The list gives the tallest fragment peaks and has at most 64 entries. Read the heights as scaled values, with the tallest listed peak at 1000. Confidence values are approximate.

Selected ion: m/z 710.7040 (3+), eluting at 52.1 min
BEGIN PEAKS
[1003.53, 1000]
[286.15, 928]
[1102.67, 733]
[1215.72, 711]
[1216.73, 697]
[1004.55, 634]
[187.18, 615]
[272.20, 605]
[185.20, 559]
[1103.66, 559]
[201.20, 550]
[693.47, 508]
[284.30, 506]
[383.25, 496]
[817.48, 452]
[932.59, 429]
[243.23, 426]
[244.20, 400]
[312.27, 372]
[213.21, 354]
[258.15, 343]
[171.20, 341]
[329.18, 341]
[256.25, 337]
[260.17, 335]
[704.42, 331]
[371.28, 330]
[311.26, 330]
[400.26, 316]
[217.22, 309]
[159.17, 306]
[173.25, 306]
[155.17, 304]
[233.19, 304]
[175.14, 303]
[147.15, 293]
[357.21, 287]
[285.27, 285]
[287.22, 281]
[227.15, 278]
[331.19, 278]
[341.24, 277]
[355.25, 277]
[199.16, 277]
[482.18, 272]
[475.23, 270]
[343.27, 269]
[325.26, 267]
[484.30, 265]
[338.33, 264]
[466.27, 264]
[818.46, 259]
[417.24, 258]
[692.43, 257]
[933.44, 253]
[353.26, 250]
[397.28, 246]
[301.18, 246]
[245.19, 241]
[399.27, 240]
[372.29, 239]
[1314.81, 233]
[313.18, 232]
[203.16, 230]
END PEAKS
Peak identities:
- 175.14: y1
- 338.33: y2
- 475.23: y3
- 704.42: y5
- 817.48: y6
- 932.59: y7
- 1003.53: y8
- 1102.67: y9
- 1215.72: y10
- 1314.81: y11
- 693.47: y12²⁺
- 187.18: b2
- 286.15: b3
- 417.24: b4
- 399.27: b4-H2O
- 159.17: a2
- 258.15: a3
- 818.46: y6 isotope
- 933.44: y7 isotope
- 1004.55: y8 isotope
- 1103.66: y9 isotope
Sequence: ADVMQSLAVLVADLTQHYR [0.99]
Formula: C93H152N26O29S | Calculated monoisotopic mass: 2129.0939 Da | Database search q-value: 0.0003 | From protein: Carboxypeptidase (410451, A0A7M7M5C7) | Location: 360-378 | Species: Apis mellifera

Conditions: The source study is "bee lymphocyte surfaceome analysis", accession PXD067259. The sample was taken from Apis mellifera. Sample details: material: hemocytes; extract: cell-surface tryptic shaving peptides. The protease here was trypsin. Fragment spectra were generated by HCD and measured on Orbitrap Exploris 240. Fragment tolerance: 0.5 m/z.